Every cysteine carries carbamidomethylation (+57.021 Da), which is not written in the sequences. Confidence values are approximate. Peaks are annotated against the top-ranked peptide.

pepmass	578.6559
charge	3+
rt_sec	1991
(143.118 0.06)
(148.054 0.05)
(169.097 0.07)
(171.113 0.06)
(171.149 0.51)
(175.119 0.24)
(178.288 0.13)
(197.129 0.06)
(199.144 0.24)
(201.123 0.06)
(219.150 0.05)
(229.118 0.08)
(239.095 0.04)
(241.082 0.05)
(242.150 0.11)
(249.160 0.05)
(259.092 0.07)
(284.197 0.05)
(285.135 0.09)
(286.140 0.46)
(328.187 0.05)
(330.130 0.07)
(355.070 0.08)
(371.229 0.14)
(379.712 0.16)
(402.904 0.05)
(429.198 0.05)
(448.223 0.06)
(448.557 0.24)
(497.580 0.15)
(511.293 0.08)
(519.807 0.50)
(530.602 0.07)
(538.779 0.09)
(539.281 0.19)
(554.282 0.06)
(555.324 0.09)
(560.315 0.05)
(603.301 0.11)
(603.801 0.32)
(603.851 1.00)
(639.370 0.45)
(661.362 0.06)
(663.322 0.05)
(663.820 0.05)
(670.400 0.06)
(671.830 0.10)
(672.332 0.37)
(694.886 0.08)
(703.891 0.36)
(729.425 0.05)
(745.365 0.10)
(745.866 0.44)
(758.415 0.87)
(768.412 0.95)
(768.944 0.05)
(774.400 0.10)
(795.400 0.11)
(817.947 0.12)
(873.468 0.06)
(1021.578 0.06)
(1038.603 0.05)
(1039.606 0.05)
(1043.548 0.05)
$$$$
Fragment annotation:
603.851	y11^2
768.412	y14^2
171.149	a2
519.807	y9^2
639.370	y12^2
703.891	y13^2
175.119	y1
199.144	b2
817.947	y15^2
555.324	y10^2
229.118	internal VE
694.886	y13-H2O^2
511.293	y9-NH3^2
259.092	internal EE
330.130	internal EEA
169.097	internal AP
1021.578	y9-NH3
201.123	internal VE-CO
670.400	y5
171.113	internal GI
143.118	internal GI-CO
1039.606	y9 iso1
429.198	internal VEEA
1038.603	y9
241.082	internal EE-H2O
328.187	b3
Putative IDs:
  VVEEAPAPGITPELRR [99%]
Calculated monoisotopic mass: 1732.9472 Da | Share of listed intensity explained: 51% | Backbone bonds with an ion: 9 of 15 | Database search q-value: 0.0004

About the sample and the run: This sample is of Escherichia coli origin. Sample conditions: run type: fraction series; strain: K12; material: affinity pull-down eluate from cell lysate; genotype: SPA-tagged yacL; treatment: anti-FLAG pull-down, bait YacL; extract: sulfo-SDA crosslinked tryptic peptides, peptide size exclusion fraction; fraction: SEC fraction 09. The peptides result from digestion with trypsin. Mass spectrometer used: Orbitrap Fusion Lumos.